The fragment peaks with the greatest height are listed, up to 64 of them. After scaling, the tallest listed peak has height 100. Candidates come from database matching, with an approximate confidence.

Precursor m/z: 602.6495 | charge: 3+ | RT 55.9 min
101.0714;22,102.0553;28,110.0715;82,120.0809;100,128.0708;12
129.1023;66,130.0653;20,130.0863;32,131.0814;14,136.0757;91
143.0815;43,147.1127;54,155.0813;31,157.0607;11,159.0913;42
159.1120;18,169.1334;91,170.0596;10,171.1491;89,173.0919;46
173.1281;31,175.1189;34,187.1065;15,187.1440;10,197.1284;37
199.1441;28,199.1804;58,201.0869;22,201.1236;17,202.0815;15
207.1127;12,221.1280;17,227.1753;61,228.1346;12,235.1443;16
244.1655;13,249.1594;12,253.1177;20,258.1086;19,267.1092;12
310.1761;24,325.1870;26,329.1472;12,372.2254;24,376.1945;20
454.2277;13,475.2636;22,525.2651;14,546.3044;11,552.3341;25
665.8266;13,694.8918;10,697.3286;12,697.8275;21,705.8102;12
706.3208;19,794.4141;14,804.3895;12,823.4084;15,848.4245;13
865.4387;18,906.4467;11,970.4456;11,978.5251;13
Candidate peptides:
  VVPVQEALM(ox)YNHVYK: 0.90
Mods: oxidation on M9
Error: +4.7 ppm
Explained intensity: 38%
Bonds covered: 6 of 14
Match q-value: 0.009
Fragment ions:
101.0714;22 Q immonium,102.0553;28 E immonium,110.0715;82 H immonium,120.0809;100 ?,128.0708;12 ?
129.1023;66 y1-H2O,130.0653;20 ?,130.0863;32 y1-NH3,131.0814;14 ?,136.0757;91 Y immonium
143.0815;43 ?,147.1127;54 y1,155.0813;31 ?,157.0607;11 ?,159.0913;42 ?
159.1120;18 ?,169.1334;91 ?,170.0596;10 ?,171.1491;89 a2,173.0919;46 ?
173.1281;31 ?,175.1189;34 ?,187.1065;15 ?,187.1440;10 ?,197.1284;37 ?
199.1441;28 b2,199.1804;58 ?,201.0869;22 ?,201.1236;17 ?,202.0815;15 ?
207.1127;12 ?,221.1280;17 ?,227.1753;61 ?,228.1346;12 ?,235.1443;16 ?
244.1655;13 ?,249.1594;12 ?,253.1177;20 ?,258.1086;19 ?,267.1092;12 ?
310.1761;24 y2,325.1870;26 PVQ internal,329.1472;12 QEA internal,372.2254;24 ?,376.1945;20 ?
454.2277;13 PVQE internal,475.2636;22 ?,525.2651;14 PVQEA internal,546.3044;11 y4,552.3341;25 ?
665.8266;13 ?,694.8918;10 ?,697.3286;12 y11-H2O^2,697.8275;21 y11-NH3^2,705.8102;12 ?
706.3208;19 ?,794.4141;14 ?,804.3895;12 ?,823.4084;15 y6,848.4245;13 ?
865.4387;18 ?,906.4467;11 y7-CH4SO,970.4456;11 y7,978.5251;13 ?

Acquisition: The sample is from Drosophila melanogaster. Cleaved with trypsin. Run on Q Exactive, fragmented with HCD.